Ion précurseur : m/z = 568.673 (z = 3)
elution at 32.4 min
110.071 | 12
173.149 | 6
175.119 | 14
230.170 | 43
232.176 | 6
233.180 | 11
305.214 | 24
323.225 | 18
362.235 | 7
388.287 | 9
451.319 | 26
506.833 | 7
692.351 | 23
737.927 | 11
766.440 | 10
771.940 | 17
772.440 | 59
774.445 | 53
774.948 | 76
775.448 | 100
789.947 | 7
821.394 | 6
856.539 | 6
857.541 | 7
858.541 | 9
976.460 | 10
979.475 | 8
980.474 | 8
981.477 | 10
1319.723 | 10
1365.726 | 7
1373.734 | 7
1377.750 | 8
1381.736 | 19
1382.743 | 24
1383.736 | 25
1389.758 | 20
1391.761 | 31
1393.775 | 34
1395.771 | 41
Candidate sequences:
1) (tmtpro)-GGTGDEK(tmtpro)K(tmtpro) (90%)
Modifications: a TMTpro tag on the N-terminus, a TMTpro tag on K7 and a TMTpro tag on K8
Molecular formula: C55[13C]21H129N13[15N]6O23
Monoisotopic mass: 1703.0035 Da
Bonds covered: 4 of 7
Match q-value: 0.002
Protein match: Aminoacyl tRNA synthase complex-interacting multifunctional protein 1 (AIMP1, Q12904)
Position in protein: 115-122
Taxon: Homo sapiens
Stretches of unproven order: G2-D5
Marked peaks:
110.071 | 12 <unknown>
173.149 | 6 <unknown>
175.119 | 14 <unknown>
230.170 | 43 <unknown>
232.176 | 6 <unknown>
233.180 | 11 <unknown>
305.214 | 24 <tag ion>
323.225 | 18 <unknown>
362.235 | 7 <b(1)>
388.287 | 9 <unknown>
451.319 | 26 <y(1)>
506.833 | 7 <y(3)²⁺>
692.351 | 23 <b(5)>
737.927 | 11 <unknown>
766.440 | 10 <unknown>
771.940 | 17 <unknown>
772.440 | 59 <unknown>
774.445 | 53 <unknown>
774.948 | 76 <unknown>
775.448 | 100 <unknown>
789.947 | 7 <unknown>
821.394 | 6 <b(6)>
856.539 | 6 <unknown>
857.541 | 7 <unknown>
858.541 | 9 <unknown>
976.460 | 10 <unknown>
979.475 | 8 <unknown>
980.474 | 8 <unknown>
981.477 | 10 <unknown>
1319.723 | 10 <unknown>
1365.726 | 7 <unknown>
1373.734 | 7 <unknown>
1377.750 | 8 <unknown>
1381.736 | 19 <unknown>
1382.743 | 24 <unknown>
1383.736 | 25 <unknown>
1389.758 | 20 <unknown>
1391.761 | 31 <unknown>
1393.775 | 34 <unknown>
1395.771 | 41 <unknown>

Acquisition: The sample is from Homo sapiens. The peptides come from proteins digested with trypsin. MS2 spectra: HCD, acquired on Orbitrap Exploris 480.